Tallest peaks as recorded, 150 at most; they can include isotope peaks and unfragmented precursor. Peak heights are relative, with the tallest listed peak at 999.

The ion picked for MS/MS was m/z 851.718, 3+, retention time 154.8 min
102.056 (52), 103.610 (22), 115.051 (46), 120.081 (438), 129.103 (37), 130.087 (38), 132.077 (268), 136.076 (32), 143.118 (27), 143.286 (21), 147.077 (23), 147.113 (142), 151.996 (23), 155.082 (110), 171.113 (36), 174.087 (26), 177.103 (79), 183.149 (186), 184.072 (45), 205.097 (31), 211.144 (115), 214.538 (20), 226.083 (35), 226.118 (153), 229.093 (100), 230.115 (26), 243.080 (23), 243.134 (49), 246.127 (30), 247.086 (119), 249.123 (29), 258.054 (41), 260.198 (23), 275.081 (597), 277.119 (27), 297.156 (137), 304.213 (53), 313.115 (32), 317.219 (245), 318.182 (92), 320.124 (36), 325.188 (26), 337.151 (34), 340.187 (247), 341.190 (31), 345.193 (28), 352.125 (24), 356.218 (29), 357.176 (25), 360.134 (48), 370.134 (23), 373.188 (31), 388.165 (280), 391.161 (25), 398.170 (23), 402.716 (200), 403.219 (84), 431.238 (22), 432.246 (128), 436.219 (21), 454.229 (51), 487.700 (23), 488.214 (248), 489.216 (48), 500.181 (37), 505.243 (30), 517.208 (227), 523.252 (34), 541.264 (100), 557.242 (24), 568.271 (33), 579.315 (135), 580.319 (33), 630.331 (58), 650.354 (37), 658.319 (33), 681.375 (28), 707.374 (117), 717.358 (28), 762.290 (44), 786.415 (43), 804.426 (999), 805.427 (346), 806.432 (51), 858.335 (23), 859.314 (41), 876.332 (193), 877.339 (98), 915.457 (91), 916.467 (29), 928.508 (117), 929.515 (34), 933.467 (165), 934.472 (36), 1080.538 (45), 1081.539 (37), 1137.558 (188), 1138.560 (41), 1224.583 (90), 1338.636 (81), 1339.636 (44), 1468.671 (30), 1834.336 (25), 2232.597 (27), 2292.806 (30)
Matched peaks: 147.113 y1 +K | 260.198 y2 +L | 317.219 y3 +G | 432.246 y4 +D | 579.315 y5 +F | 650.354 y6 +A | 707.374 y7 +G | 804.426 y8 +P | 402.716 y8^2 | 933.467 y9 +E | 1080.538 y10 +F | 1137.558 y11 +G | 1224.583 y12 +S | 1338.636 y13 +N | 275.081 b2 +NC[+57.0215] | 388.165 b3 +I | 517.208 b4 +E | 762.290 b7 +MGG | 876.332 b8 +N | 129.103 y1-H2O | 130.087 y1-NH3 | 786.415 y8-H2O | 915.457 y9-H2O | 258.054 b2-NH3 | 500.181 b4-NH3 | 859.314 b8-NH3 | 247.086 a2 | 489.216 a4 | 115.051 internal-GG | 143.118 internal-GL-CO | 155.082 internal-PG | 171.113 internal-GL | 177.103 internal-GF-CO | 183.149 internal-PL-CO | 205.097 internal-GF | 211.144 internal-PL | 226.118 internal-PGA | 229.093 internal-GGN | 243.134 internal-IE | 249.123 internal-FE-CO | 277.119 internal-FE | 320.124 internal-FDG | 325.188 internal-NPL | 340.187 internal-PLE | 357.176 internal-LEN | 360.134 internal-MGGN | 373.188 internal-PGAF | 391.161 internal-GAFD | 454.229 internal-NPLE | 488.214 internal-PGAFD | 541.264 internal-PLENS | 102.056 immonium E | 120.081 immonium F | 341.190 internal-PLE M+1 | 403.219 y8^2 M+1 | 580.319 y5 M+1 | 805.427 y8 M+1 | 806.432 y8 M+2 | 877.339 b8 M+1 | 916.467 y9-H2O M+1 | 934.472 y9 M+1 | 1081.539 y10 M+1 | 1138.560 y11 M+1 | 1339.636 y13 M+1
Top hit: NC[+57.0215]IEMGGNPLENSGFEPGAFDGLK [confident, 99%]
Chemical formula: C109H165N29O38S2
Calculated mass: 2552.1312 Da
Explained intensity: 82%
Bonds covered: 18 of 23
From protein: Biglycan (BGN, P21810)
Taxon: Homo sapiens
Specificity: one end was not made by the enzyme
Residues the ladder does not order: N1-C2, M5-G7, P9-E11

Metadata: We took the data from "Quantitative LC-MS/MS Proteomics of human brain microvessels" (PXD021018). Sample origin: Homo sapiens. Recorded for this sample: material: brain microvessels; extract: tryptic peptides (FASP). Cleaved with trypsin. Run on Q Exactive HF, fragmented with HCD.